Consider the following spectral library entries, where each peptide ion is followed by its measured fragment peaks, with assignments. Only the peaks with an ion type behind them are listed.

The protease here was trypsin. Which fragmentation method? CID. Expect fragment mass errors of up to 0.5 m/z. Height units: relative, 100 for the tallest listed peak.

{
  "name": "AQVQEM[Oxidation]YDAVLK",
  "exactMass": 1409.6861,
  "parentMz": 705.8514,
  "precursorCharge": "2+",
  "peaks": {"260.25": [18.0, "y2"], "299.07": [14.2, "b3"], "427.37": [5.9, "b4"], "430.51": [11.6, "y4"], "545.41": [11.7, "y5"], "556.59": [19.2, "b5 or y9++"], "606.63": [100.0, "y10++"], "670.83": [10.3, "y11++"], "697.14": [41.6, "prec-H2O++"], "849.34": [12.3, "b7-NH3"], "855.45": [31.5, "y7"], "856.47": [9.9, "y7 13C"], "866.52": [6.2, "b7"], "867.65": [4.3, "b7 13C"], "981.43": [12.3, "b8"], "984.42": [50.5, "y8"], "985.47": [22.9, "y8 13C"], "1035.33": [6.6, "b9-NH3"], "1036.47": [5.4, "b9-NH3 13C"], "1052.34": [7.3, "b9"], "1095.67": [8.6, "y9-NH3"], "1096.73": [5.3, "y9-NH3 13C"], "1112.60": [80.2, "y9"], "1113.69": [17.1, "y9 13C"], "1133.46": [13.0, "b10-H2O"], "1151.37": [36.4, "b10"], "1152.50": [16.1, "b10 13C"], "1211.55": [76.9, "y10"], "1212.63": [33.5, "y10 13C"], "1264.55": [21.3, "b11"], "1265.58": [9.8, "b11 13C"]}
}
Probability correct: 0.99

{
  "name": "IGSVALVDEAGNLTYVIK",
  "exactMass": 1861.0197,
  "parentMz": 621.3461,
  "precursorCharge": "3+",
  "peaks": {"410.31": [7.6, "b5-H2O"], "428.43": [9.2, "b5"], "478.32": [7.9, "b10++"], "522.39": [21.4, "y4"], "541.36": [30.2, "b6"], "542.27": [8.1, "b6 13C"], "611.98": [100.0, "y11++"], "640.49": [28.9, "b7"], "641.47": [10.9, "b7 13C"], "661.63": [43.0, "y12++"], "718.24": [11.9, "y13++"], "743.60": [37.3, "b15-H2O++"], "753.79": [7.7, "y14++"], "850.49": [25.0, "y7"], "851.45": [9.7, "y7 13C"], "884.46": [17.6, "b9"], "907.67": [35.5, "y8"], "908.68": [17.3, "y8 13C"], "978.68": [14.8, "y9"], "1126.57": [11.0, "b12"]}
}
Probability correct: 0.99